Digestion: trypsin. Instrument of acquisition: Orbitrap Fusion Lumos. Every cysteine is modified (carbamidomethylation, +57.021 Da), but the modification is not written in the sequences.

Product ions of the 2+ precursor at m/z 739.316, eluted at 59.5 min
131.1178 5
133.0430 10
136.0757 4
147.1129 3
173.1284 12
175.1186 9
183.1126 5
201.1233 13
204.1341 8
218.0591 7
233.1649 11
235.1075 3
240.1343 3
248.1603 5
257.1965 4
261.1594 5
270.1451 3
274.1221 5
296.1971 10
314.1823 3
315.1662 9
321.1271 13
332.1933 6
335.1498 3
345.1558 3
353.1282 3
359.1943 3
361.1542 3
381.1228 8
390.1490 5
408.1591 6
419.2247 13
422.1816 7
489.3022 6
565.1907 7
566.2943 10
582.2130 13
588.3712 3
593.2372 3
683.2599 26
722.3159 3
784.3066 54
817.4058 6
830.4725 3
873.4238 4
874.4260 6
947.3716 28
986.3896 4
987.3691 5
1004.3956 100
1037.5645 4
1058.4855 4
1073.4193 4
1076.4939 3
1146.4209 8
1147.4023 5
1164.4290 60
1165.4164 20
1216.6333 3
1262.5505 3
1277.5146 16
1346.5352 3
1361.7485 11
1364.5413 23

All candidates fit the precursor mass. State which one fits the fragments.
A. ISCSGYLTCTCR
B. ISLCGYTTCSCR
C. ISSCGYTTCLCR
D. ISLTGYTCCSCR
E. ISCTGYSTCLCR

Option B. Matching the b and y ions to the spectrum gives 6 for A, 12 for B, 5 for C, 8 for D and 6 for E.

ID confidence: high
Explained peaks: imm. C(cam) at 133.0430; imm. Y at 136.0757; a2 at 173.1284; y1 at 175.1186; b2-H2O at 183.1126; b2 at 201.1233; internal CG at 218.0591; internal LC at 274.1221; b3-H2O at 296.1971; y2 at 335.1498; internal SLC at 361.1542; internal CGY at 381.1228; y3 at 422.1816; y4-NH3 at 565.1907; y4 at 582.2130; y5 at 683.2599; y6 at 784.3066; y7 at 947.3716; y8-H2O at 986.3896; y8-NH3 at 987.3691; y8 at 1004.3956; y9-H2O at 1146.4209; y9-NH3 at 1147.4023; y9 at 1164.4290; y10 at 1277.5146; y11-H2O at 1346.5352; y11 at 1364.5413